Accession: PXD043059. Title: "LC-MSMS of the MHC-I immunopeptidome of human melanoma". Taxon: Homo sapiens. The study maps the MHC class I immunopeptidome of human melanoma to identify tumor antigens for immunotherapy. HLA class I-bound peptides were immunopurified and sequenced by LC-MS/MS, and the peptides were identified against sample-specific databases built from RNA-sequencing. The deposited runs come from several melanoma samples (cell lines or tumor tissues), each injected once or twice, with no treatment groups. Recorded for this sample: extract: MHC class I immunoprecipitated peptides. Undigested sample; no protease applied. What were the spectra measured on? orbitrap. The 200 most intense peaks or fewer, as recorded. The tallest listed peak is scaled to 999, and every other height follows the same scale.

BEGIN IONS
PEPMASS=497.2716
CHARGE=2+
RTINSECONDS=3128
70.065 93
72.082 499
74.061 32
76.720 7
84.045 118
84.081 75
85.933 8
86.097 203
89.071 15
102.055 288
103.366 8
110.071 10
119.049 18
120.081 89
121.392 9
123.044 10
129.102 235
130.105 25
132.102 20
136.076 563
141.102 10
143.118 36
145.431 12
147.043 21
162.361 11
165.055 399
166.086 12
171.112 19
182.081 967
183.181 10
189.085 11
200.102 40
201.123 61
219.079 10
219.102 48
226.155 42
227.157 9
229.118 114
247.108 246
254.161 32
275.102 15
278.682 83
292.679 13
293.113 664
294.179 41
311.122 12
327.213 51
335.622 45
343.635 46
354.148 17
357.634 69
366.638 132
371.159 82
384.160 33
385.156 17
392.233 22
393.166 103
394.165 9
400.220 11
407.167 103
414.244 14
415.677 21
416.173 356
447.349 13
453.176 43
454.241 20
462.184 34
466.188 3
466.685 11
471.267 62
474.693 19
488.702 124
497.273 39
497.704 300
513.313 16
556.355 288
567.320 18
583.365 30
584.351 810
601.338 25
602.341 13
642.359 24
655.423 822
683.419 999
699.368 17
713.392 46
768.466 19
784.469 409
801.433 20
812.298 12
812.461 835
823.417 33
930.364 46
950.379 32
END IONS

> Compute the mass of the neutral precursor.
992.529 Da, calculated as (m/z − 1.00728) × 2.

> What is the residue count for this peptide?
It has 9 residues.

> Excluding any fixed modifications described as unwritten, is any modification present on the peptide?
Negative.

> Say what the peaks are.
- Imm-V, 72.082
- Imm-E-H2O, 84.045
- Imm-L/I, 86.097
- Imm-E, 102.055
- Imm-Y, 136.076
- a2, 143.118
- b2, 171.112
- y1, 182.081
- int(VE-CO), 201.123
- int(VE), 229.118
- b6++, 292.679
- y2-H2O, 293.113
- y2, 311.122
- b3, 327.213
- b4, 414.244
- b5-NH3, 454.241
- b5, 471.267
- prec++, 497.273
- a6, 556.355
- b6-NH3, 567.320
- b6, 584.351
- a7, 655.423
- b7, 683.419
- a8, 784.469
- b8, 812.461

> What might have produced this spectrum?
AVRSGIVEY, high, 99%

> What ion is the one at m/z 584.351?
The annotation at m/z 584.351 is b6, which stands for the first 6 residues (AVRSGI), charge 1+.

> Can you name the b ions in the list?
b2, b3, b4, b5, b6, b7 and b8.

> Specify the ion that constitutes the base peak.
That peak, m/z 683.419, is b7: the first 7 residues (AVRSGIV), charge 1+.